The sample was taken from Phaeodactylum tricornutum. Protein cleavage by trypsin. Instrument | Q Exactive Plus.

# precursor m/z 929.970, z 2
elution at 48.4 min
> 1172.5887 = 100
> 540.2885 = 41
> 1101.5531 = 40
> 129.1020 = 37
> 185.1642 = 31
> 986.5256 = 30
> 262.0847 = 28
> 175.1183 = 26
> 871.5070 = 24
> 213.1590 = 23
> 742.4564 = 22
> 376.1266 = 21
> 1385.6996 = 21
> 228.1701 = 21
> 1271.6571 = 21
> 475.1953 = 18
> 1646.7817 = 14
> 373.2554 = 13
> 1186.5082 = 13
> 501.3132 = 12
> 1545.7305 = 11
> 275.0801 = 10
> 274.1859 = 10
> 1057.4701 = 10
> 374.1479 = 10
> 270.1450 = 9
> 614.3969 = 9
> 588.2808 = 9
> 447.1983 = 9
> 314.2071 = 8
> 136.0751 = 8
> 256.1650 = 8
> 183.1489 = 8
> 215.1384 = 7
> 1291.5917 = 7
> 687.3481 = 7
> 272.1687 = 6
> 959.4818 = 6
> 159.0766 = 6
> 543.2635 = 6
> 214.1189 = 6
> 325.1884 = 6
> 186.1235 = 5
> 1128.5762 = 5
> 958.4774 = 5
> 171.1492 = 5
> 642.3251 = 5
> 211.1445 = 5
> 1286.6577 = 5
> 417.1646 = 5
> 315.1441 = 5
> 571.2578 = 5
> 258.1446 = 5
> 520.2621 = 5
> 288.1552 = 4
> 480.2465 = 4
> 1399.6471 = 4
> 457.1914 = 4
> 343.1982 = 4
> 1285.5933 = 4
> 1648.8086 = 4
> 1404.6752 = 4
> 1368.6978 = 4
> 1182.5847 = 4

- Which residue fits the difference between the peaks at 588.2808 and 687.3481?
  The interval measures 99.0673 and matches valine (V), residue mass 99.0684.

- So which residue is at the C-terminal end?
  Arginine, written R.

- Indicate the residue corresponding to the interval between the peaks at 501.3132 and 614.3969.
  Observed 113.0837, residue mass 113.0841, matched to leucine or isoleucine (L/I).

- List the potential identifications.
  1) VITC(+57.02)NVADDEGALQVVR [99%]

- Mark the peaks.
  175.1183 is y1; 185.1642 is a2; 186.1235 is int NV-CO; 213.1590 is b2; 214.1189 is int NV; 215.1384 is int IT; 262.0847 is int TC(+57.02); 274.1859 is y2; 275.0801 is int C(+57.02)N; 314.2071 is b3; 373.2554 is y3; 374.1479 is int C(+57.02)NV; 376.1266 is int TC(+57.02)N; 475.1953 is int TC(+57.02)NV; 501.3132 is y4; 571.2578 is b5-NH3; 588.2808 is b5; 614.3969 is y5; 687.3481 is b6; 742.4564 is y7; 986.5256 is y9; 1101.5531 is y10; 1172.5887 is y11; 1271.6571 is y12; 1385.6996 is y13; 1545.7305 is y14; 1646.7817 is y15

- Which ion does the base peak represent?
  The signal at m/z 1172.5887 corresponds to y11, namely the last 11 residues (ADDEGALQVVR), charge 1+.

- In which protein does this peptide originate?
  Cyclopropane-fatty-acyl-phospholipid synthase (PHATRDRAFT_48517, B7G7J1), residues 229 to 245.

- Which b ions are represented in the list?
  b2, b3, b5 and b6.